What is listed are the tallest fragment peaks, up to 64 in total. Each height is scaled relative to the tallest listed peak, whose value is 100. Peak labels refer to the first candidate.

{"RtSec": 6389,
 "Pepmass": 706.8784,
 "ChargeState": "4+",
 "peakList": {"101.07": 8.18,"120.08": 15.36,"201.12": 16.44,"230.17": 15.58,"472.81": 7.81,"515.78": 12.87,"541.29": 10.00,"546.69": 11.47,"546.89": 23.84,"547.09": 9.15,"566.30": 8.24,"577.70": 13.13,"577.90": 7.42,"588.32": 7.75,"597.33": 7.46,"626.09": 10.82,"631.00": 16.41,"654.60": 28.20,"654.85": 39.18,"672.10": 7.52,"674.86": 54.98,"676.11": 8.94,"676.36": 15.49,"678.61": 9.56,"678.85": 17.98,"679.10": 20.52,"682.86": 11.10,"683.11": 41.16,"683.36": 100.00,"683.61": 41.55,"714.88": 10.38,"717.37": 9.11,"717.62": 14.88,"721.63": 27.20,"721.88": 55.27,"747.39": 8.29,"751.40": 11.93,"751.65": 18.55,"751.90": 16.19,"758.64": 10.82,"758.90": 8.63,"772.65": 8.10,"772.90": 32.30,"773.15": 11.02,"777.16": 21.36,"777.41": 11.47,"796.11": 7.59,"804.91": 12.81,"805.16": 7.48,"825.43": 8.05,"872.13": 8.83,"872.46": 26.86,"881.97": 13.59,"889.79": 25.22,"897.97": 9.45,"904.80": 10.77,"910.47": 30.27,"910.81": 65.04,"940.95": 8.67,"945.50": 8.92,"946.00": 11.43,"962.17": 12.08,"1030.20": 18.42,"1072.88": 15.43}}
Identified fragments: intact tag (230.17) | y6++ (472.81) | b7++ (515.78) | b8++ (566.30) | y13++ (897.97) | b14++ (940.95)
Shortlist:
1. [TMT6plex]-LGLMRDDTIYENDDVK[TMT6plex]EAIR	possible
Precursor neutral mass: 2823.484 Da

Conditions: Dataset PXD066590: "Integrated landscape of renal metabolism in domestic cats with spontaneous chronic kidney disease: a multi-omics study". Sample: Felis catus. Sample conditions: material: kidney medulla. Peptides were produced with trypsin as the protease. The measurements were made on Orbitrap Fusion Lumos.